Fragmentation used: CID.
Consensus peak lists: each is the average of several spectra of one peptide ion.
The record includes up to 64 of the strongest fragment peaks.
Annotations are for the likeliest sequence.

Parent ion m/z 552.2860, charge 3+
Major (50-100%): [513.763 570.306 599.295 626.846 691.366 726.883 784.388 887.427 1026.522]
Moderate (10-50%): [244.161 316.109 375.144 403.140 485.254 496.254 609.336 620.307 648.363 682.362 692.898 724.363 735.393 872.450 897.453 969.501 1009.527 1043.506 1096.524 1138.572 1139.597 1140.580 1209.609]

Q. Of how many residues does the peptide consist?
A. 15 residues long.

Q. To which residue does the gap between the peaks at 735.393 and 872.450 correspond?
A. The peaks are 137.057 apart, matching histidine (H) with residue mass 137.059.

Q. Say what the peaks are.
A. 244.161: y2 +PK, 648.363: y5 +QYL, 735.393: y6 +S, 872.450: y7 +H, 969.501: y8 +P, 485.254: y8²⁺, 1026.522: y9 +G, 513.763: y9²⁺, 1139.597: y10 +L, 570.306: y10²⁺, 626.846: y11²⁺ +I, 691.366: y12²⁺ +E, 726.883: y13²⁺ +A, 403.140: b4, 682.362: y12-H2O²⁺, 375.144: a4, 316.109: DAE internal

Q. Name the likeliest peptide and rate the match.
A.
  SDAEILGPHSQYLPK: 0.99

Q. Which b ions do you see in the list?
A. b4.

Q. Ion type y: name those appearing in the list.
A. y2, y5, y6, y7, y8, y9, y10, y11, y12 and y13.

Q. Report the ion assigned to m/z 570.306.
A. The ion at m/z 570.306 is y10²⁺, corresponding to the last 10 residues (LGPHSQYLPK), charge 2+.